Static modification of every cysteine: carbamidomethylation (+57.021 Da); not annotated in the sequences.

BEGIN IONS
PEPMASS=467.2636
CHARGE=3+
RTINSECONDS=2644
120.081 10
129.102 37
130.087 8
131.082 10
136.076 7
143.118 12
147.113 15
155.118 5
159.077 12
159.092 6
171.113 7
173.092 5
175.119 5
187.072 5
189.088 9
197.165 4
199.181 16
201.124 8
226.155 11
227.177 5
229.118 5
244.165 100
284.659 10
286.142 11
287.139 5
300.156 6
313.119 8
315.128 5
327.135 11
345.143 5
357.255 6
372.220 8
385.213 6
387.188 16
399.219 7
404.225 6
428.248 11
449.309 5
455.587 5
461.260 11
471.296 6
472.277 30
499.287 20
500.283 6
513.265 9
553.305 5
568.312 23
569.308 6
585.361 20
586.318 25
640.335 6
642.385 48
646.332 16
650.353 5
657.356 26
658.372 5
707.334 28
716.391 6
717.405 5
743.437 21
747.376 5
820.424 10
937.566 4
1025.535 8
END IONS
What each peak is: 147.113 [y_1 +K], 244.165 [y_2 +P], 357.255 [y_3 +I], 472.277 [y_4 +D], 585.361 [y_5 +L], 642.385 [y_6 +G], 743.437 [y_7 +T], 372.220 [y_7 2+], 428.248 [b_4], 499.287 [b_5 +A], 586.318 [b_6 +S], 657.356 [b_7 +A], 129.102 [y_1-H2O], 130.087 [y_1-NH3], 226.155 [y_2-H2O], 568.312 [b_6-H2O], 284.659 [b_6-H2O 2+], 640.335 [b_7-NH3], 399.219 [b_9-H2O 2+], 1025.535 [b_11-H2O], 513.265 [b_11-H2O 2+], 471.296 [a_5], 461.260 [precursor-H2O 3+], 131.082 [internal-AS-CO], 143.118 [internal-GL-CO], 159.077 [internal-AS], 171.113 [internal-GL], 173.092 [internal-AT], 187.072 [internal-DA], 201.124 [internal-LD-CO], 229.118 [internal-LD], 286.142 [internal-GLD], 300.156 [internal-LDA], 345.143 [internal-DAAS], 387.188 [internal-TGLD]
Likeliest peptide: KLDAASATGLDIPK
Confidence in the match: 99%
Modified residues: none | Calculated monoisotopic mass: 1398.7718 Da | Explained intensity: 72% | Cleavages seen: 10 of 13 | Source protein: Transaldolase (AO090020000520, Q2U426) | Position in protein: 271-284 | Organism: Aspergillus oryzae | Order not fixed by the main ion series: K1-A4

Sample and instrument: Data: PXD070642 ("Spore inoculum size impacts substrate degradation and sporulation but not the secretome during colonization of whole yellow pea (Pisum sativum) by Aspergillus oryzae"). Species in the dataset: Lathyrus oleraceus and Aspergillus oryzae RIB40. Sample conditions: material: aqueous extract of colonized pea; time: 7 days; medium: whole yellow pea (solid-state fermentation). Cleaved with trypsin. The instrument used was Orbitrap Exploris 480.